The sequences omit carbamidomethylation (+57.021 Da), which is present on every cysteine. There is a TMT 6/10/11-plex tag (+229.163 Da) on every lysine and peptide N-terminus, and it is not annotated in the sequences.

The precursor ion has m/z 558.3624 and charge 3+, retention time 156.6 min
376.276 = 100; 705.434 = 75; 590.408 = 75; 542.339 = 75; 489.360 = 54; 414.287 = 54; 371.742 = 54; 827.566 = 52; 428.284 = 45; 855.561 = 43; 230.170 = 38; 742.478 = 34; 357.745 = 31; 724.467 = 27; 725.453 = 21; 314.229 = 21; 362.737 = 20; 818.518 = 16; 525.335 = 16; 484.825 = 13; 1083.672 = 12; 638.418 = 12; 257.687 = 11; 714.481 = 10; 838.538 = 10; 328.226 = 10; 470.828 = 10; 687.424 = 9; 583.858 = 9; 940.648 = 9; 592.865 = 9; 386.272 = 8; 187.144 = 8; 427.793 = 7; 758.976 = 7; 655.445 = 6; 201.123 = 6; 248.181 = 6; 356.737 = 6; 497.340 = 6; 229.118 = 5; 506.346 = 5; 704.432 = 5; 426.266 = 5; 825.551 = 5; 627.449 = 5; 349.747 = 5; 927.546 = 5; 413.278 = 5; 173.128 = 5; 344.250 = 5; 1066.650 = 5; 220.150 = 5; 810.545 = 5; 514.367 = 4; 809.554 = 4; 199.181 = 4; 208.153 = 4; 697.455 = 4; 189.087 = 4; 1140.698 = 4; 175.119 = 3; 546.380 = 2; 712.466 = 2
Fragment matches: y1 = 376.276, y4 = 705.434, y3 = 590.408, b8 2+ = 542.339, y2 = 489.360, b5 2+ = 371.742, a6 = 827.566, b6 2+ = 428.284, b6 = 855.561, tag ion = 230.170, b5 = 742.478, b5-H2O = 724.467, b5-NH3 = 725.453, b5-H2O 2+ = 362.737, y5 = 818.518, b3-NH3 = 525.335, b7 2+ = 484.825, b8 = 1083.672, b4-NH3 = 638.418, a5 = 714.481, b6-NH3 = 838.538, b4 2+ = 328.226, y4-H2O = 687.424, b9-H2O 2+ = 583.858, b9 2+ = 592.865, b1 = 386.272, b4 = 655.445, int(LS) = 201.123, int(ID) = 229.118, b2-NH3 = 426.266, a4 = 627.449, int(VLSL) = 413.278, int(LS-CO) = 173.128, b8-NH3 = 1066.650, a3 = 514.367
Candidates:
#1 RGVLSLIDTLK (0.99)
Monoisotopic mass: 1672.0653 Da
Matched intensity: 78%
Bonds covered: 8 of 10
Protein match: Amyloid beta precursor protein binding family B member 2 (APBB2, Q92870)
Organism: Homo sapiens
Measured neutral mass: 1672.065 Da

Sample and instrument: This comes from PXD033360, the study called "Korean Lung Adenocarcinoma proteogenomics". Source organism: Homo sapiens. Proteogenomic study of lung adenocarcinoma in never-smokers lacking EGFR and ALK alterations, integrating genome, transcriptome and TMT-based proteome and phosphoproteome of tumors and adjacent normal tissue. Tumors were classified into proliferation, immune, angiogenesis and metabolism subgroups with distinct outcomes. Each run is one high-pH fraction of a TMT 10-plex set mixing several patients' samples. Sample conditions: material: lung tissue; clinical group: never-smoker lung adenocarcinoma without EGFR or ALK alteration; extract: tryptic peptides, high-pH reversed-phase fraction, global proteome; fraction: 5. Proteins were cut into peptides with trypsin. MS/MS on Q Exactive, fragmentation by HCD.